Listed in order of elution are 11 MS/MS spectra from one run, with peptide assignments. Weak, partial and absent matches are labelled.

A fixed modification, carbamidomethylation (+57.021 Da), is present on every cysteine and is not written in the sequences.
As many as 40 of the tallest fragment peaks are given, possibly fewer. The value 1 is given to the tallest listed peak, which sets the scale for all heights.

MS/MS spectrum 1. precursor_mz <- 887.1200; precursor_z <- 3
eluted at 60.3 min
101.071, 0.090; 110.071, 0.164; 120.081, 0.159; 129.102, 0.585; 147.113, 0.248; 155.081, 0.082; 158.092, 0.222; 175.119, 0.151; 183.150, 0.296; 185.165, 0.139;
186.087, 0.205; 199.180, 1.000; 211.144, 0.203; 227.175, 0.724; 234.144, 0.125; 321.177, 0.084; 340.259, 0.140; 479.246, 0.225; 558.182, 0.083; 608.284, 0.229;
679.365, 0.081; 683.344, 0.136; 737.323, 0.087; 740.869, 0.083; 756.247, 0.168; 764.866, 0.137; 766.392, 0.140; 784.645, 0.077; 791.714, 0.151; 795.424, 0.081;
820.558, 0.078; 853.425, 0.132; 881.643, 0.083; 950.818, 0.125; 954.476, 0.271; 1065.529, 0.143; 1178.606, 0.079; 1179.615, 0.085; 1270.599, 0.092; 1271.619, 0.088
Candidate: NAGKGPTGPPSTLPLSTQTSSGSSTLSK picked at isotope +1
Match confidence: 0.80
Runners-up: NAGKGPTGPPSTLPLSTQ[+0.9840]TSSGSSTLSK, probability 0.10
Explained peaks for the first candidate:
101.071,immonium Q
129.102,y1-H2O
147.113,y1
158.092,a2
186.087,b2
234.144,y2
679.365,y7
683.344,b8
740.869,y15++
766.392,y8
853.425,y9
954.476,y10
1065.529,b12
1178.606,b13
1179.615,b13 iso1
1270.599,y13

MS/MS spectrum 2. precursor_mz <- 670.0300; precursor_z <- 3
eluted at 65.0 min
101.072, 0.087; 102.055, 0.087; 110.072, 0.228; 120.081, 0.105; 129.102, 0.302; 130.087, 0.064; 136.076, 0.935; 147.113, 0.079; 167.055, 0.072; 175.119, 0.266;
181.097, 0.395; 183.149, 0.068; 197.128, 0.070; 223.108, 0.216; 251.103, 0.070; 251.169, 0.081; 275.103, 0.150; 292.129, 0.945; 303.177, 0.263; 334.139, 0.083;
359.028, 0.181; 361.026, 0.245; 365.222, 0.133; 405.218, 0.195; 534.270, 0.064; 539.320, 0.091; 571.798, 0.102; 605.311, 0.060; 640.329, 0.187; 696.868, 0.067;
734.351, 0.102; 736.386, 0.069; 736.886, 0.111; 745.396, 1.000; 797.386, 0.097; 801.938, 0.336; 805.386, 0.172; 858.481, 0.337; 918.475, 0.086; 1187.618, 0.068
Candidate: YQILPLHSQIPREEQR picked at isotope +1
Match confidence: 0.90
Runners-up: nothing close
Explained peaks:
101.072,immonium Q
102.055,immonium E
110.072,immonium H
136.076,immonium Y
175.119,y1
275.103,b2-NH3
292.129,b2
303.177,y2
571.798,y9++
640.329,y10++
696.868,y11++
736.386,y12-H2O++
736.886,y12-NH3++
745.396,y12++
797.386,y6-NH3
801.938,y13++
858.481,y14++

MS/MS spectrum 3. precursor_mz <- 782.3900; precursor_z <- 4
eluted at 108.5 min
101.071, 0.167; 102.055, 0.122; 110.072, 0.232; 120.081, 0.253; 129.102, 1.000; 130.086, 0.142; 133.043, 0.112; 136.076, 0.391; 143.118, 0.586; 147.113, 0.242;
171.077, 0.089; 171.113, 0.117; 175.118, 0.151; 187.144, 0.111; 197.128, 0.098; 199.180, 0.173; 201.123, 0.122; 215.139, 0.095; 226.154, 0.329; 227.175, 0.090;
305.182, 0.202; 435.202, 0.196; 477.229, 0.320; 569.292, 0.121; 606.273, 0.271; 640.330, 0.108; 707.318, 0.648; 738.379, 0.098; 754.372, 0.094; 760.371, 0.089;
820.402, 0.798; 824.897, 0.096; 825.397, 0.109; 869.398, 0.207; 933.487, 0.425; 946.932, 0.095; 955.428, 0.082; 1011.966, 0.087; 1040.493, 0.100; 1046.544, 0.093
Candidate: GIPKLDDANDAGGKHSLECTLILTEGDSAK picked at isotope +1
Match confidence: 0.60
Runners-up: GIPKLDDAN[+0.9840]DAGGKHSLECTLILTEGDSAK, probability 0.30
Explained peaks for the first candidate:
102.055,immonium E
110.072,immonium H
129.102,y1-H2O
130.086,y1-NH3
133.043,immonium C(cam)
143.118,a2
147.113,y1
171.113,b2
187.144,int TL-CO
197.128,int TL-H2O
199.180,int LI-CO
201.123,y2-NH3
215.139,int TL
226.154,int PK
227.175,int LI
305.182,y3
477.229,y5
569.292,int PKLDD
606.273,y6
640.330,int PKLDDA
707.318,y7
820.402,y8
933.487,y9
1040.493,b20++

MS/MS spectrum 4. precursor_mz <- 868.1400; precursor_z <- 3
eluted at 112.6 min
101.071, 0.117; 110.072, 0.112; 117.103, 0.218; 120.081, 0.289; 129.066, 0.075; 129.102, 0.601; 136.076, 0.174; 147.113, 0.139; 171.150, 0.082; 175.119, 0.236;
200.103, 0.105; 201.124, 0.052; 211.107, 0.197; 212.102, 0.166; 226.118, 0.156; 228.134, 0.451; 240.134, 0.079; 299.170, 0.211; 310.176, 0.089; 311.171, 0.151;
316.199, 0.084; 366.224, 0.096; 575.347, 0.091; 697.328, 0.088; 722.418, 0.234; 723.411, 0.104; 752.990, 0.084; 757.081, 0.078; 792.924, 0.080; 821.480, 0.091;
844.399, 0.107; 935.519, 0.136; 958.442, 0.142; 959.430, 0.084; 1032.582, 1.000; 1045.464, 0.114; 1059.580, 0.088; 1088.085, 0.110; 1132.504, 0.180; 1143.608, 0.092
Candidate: VQAQ[+0.9840]GPGLKEAFTNKPNVFTVVTR
Match confidence: 0.50
Runners-up: VQAQGPGLKEAFTNKPNVFTVVTR picked at isotope +1, probability 0.40
Explained peaks for the first candidate:
101.071,immonium Q
120.081,immonium F
175.119,y1
200.103,int QA
201.124,int TV
211.107,b2-NH3
212.102,int PN
228.134,b2
299.170,b3
311.171,int PNV
575.347,y5
722.418,y6
821.480,y7
935.519,y8
1032.582,y9
1059.580,y19++
1088.085,y20++
1143.608,y21-H2O++

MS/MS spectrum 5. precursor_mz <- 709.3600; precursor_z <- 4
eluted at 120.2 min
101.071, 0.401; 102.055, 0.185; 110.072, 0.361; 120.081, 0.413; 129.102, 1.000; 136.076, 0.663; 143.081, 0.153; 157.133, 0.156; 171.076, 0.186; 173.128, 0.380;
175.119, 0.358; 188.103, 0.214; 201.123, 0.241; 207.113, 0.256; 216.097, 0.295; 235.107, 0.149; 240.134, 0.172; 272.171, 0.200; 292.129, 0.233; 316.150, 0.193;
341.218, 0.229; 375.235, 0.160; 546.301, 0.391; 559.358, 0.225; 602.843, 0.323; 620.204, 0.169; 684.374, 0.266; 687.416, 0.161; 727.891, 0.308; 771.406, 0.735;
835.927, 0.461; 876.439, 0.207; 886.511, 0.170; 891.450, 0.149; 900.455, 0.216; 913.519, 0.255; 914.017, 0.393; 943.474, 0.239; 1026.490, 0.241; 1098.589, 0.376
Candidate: NTQEKFSLSQESSYIATQYSLRPR picked at isotope +1
Match confidence: 0.90
Runners-up: nothing close
Explained peaks:
101.071,immonium Q
102.055,immonium E
120.081,immonium F
136.076,immonium Y
173.128,int SL-CO
175.119,y1
188.103,a2
201.123,int SL
207.113,int FS-CO
216.097,b2
235.107,int FS
272.171,y2
292.129,int QY
546.301,y9++
602.843,y10++
684.374,y11++
727.891,y12++
771.406,y13++
835.927,y14++
891.450,y15-NH3++
943.474,y16++

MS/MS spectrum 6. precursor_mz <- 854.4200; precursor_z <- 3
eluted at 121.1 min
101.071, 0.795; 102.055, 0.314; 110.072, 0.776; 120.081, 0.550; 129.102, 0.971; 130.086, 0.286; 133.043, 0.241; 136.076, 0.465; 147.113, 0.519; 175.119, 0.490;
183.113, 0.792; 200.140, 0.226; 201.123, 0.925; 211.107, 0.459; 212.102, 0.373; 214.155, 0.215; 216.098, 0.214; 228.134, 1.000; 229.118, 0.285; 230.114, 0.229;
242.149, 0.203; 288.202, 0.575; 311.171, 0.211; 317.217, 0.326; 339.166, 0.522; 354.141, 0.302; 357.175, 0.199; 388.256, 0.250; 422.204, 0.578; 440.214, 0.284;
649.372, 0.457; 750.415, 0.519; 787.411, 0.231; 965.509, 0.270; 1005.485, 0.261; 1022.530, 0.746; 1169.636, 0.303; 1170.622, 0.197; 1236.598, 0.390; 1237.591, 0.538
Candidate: EVQTVSEHIQNCLGSQTGGFAGIK picked at isotope +1
Match confidence: 0.85
Runners-up: EVQTVSEHIQN[+0.9840]CLGSQTGGFAGIK, probability 0.05
Explained peaks for the first candidate:
101.071,immonium Q
102.055,a1
110.072,immonium H
120.081,immonium F
129.102,y1-H2O
130.086,y1-NH3
133.043,immonium C(cam)
147.113,y1
200.140,int VQ-CO
201.123,a2
211.107,b2-H2O
212.102,int QT-H2O
214.155,int IQ-CO
216.098,int SQ
228.134,int VQ
229.118,b2
230.114,int QT
242.149,int IQ
317.217,y3
339.166,b3-H2O
354.141,int SEH
357.175,b3
388.256,y4
440.214,b4-H2O
649.372,y7
750.415,y8
965.509,y10
1005.485,b9-H2O
1022.530,y11

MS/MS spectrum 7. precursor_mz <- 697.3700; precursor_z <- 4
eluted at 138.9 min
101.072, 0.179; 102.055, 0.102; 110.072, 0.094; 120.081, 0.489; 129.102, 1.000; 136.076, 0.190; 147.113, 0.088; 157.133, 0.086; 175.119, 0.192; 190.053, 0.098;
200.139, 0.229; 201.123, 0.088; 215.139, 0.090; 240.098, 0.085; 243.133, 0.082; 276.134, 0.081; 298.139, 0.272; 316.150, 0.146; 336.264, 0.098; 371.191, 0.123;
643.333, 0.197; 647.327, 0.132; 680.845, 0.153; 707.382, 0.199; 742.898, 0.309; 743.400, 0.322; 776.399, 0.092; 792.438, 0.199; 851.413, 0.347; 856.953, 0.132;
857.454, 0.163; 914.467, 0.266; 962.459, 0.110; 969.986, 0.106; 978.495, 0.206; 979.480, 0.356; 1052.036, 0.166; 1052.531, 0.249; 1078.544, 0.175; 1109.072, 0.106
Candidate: AKLEQLFQDEVAKAQQLREEQQR picked at isotope +1
Match confidence: 0.90
Runners-up: nothing close
Explained peaks:
101.072,immonium Q
102.055,immonium E
120.081,immonium F
175.119,y1
200.139,b2
371.191,int LEQ
643.333,y10++
707.382,y11++
742.898,y12++
743.400,y12++ iso1
792.438,y13++
856.953,y14++
857.454,y14++ iso1
969.986,y16-NH3++
978.495,y16++
1052.036,y17++
1052.531,y17++ iso1

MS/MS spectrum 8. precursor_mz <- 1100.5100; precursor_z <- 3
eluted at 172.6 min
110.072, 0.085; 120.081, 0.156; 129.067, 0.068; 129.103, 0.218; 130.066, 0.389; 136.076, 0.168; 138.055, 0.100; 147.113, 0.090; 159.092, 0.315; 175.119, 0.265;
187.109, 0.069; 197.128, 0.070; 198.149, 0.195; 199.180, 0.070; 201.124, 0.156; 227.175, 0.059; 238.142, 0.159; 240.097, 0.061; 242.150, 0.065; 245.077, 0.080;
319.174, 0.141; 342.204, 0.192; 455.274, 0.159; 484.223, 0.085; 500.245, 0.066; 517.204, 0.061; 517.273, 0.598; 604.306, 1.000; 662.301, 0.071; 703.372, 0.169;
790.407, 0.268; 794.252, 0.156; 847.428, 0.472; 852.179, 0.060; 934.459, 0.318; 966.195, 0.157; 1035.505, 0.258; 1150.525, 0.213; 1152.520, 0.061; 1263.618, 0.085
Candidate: LLDVSSSQQDLSSWSSADELDTSGSVSPTSGR picked at isotope +1
Match confidence: 0.75
Runners-up: LLDVSSSQQ[+0.9840]DLSSWSSADELDTSGSVSPTSGR, probability 0.05; LLDVSSSQ[+0.9840]QDLSSWSSADELDTSGSVSPTSGR, probability 0.05
Explained peaks for the first candidate:
159.092,immonium W
175.119,y1
187.109,int VS
199.180,a2
201.124,int LS
227.175,b2
245.077,int DE
319.174,y3
342.204,b3
500.245,y5-NH3
517.273,y5
604.306,y6
703.372,y7
790.407,y8
847.428,y9
934.459,y10
1035.505,y11
1150.525,y12
1263.618,y13

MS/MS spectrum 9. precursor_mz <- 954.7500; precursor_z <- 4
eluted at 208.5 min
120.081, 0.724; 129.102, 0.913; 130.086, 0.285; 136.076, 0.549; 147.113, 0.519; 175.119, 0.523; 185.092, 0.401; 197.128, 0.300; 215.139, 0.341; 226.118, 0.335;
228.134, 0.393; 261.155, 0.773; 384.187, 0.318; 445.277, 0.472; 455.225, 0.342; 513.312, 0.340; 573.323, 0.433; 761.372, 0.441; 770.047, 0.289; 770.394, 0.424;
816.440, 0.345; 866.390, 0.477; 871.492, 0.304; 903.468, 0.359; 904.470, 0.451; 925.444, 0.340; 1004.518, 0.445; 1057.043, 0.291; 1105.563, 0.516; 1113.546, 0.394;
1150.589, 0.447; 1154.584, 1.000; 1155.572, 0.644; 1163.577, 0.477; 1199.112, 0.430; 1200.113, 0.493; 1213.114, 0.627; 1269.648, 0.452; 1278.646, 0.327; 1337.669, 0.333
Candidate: KRLDQVEQELNELRETEGGTVLTATTSELEAINK picked at isotope +1
Match confidence: 0.90
Runners-up: nothing close
Explained peaks:
129.102,y1-H2O
130.086,y1-NH3
147.113,y1
261.155,y2
445.277,y4
513.312,b4
816.440,y7
903.468,y8
904.470,y8 iso1
1004.518,y9
1105.563,y10
1154.584,b20-H2O++
1163.577,b20++
1213.114,b21++
1269.648,b22++

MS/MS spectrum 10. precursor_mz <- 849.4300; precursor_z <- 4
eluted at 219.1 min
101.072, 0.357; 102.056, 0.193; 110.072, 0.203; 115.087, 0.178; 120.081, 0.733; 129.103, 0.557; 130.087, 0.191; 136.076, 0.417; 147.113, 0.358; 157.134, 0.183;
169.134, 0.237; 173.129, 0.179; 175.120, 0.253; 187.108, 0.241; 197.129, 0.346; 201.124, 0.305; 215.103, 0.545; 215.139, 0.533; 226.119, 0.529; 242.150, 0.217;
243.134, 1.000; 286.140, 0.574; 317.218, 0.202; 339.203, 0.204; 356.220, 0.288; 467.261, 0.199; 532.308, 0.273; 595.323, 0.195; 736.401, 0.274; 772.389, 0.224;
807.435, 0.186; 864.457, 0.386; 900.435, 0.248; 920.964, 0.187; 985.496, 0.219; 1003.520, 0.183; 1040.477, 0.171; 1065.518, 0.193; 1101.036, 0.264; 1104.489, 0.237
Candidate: VDALSPQLQQLACECYSRLPSLGAGFSQGLK picked at isotope +1
Match confidence: 0.90
Runners-up: nothing close
Explained peaks:
101.072,immonium Q
102.056,immonium E
120.081,immonium F
129.103,y1-H2O
130.087,y1-NH3
136.076,immonium Y
147.113,y1
173.129,int LS-CO
187.108,a2
201.124,int LS
215.103,b2
226.119,int PQ
242.150,int QL
286.140,b3
317.218,y3
339.203,int PQL
467.261,int PQLQ
532.308,y5
595.323,int PQLQQ
736.401,y7
807.435,y8
864.457,y9
920.964,y17++
985.496,y18++
1065.518,y19++
1101.036,y20++

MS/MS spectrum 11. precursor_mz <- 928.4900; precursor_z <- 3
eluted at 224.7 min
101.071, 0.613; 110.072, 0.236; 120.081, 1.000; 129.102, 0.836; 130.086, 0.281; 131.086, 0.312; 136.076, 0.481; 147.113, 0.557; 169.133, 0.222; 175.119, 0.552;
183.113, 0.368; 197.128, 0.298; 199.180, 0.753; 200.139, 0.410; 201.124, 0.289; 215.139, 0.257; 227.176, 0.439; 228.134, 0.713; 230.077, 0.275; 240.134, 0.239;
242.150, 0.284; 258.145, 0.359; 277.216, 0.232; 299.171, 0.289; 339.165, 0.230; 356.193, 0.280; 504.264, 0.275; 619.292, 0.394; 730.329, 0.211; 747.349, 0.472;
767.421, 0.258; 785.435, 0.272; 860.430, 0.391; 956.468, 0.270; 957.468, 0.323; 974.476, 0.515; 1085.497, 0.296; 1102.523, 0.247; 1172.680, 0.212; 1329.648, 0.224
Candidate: LLTGSLEAVQVQVDNLQNLQDDLEK picked at isotope +1
Match confidence: 0.90
Runners-up: nothing close
Explained peaks:
101.071,immonium Q
129.102,y1-H2O
130.086,y1-NH3
147.113,y1
183.113,int SL-H2O
197.128,int LT-H2O
199.180,a2
200.139,int VQ-CO
201.124,int SL
215.139,int LT
227.176,b2
228.134,int VQ
230.077,int DN
242.150,int LQ
258.145,y2-H2O
299.171,int AVQ
356.193,int QVQ
504.264,y4
619.292,y5
730.329,y6-NH3
747.349,y6
767.421,b8-H2O
785.435,b8
860.430,y7
956.468,y8-H2O
957.468,y8-H2O iso1
974.476,y8
1085.497,y9-NH3
1102.523,y9
1329.648,y11

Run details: The sample was taken from Homo sapiens. The sample: material: peripheral blood mononuclear cells; treatment: untreated control; extract: nuclear proteins; method: Q Exactive LC-MS/MS. The proteins underwent trypsin digestion. Precursor fragmentation: HCD.